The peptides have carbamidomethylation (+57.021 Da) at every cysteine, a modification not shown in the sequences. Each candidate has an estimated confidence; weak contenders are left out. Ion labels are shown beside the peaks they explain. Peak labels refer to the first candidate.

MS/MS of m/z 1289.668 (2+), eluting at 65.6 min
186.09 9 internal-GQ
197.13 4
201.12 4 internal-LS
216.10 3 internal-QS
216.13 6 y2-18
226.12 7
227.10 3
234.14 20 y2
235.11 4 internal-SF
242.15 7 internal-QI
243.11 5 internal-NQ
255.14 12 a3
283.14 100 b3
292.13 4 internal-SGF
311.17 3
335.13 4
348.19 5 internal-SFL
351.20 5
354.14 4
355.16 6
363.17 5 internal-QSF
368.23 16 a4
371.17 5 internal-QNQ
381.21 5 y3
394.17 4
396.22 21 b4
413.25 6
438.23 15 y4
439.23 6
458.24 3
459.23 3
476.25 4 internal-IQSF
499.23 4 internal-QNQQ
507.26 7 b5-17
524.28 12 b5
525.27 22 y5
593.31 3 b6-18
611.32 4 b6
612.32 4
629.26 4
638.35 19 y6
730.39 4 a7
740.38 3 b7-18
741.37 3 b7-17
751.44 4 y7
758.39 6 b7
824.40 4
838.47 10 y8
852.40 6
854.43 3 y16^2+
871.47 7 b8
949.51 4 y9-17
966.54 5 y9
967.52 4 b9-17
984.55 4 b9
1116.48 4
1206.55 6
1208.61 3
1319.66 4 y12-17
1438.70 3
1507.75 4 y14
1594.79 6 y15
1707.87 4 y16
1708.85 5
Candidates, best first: {"PGQIQSFLLSGNQNQQSILSGFSK": "50%", "PGQLQSFLLSGNQNQQSILSGFSK": "50%"}
Observed mass: 2577.321 Da

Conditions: The proteins had been digested by trypsin. The fragmentation method was HCD.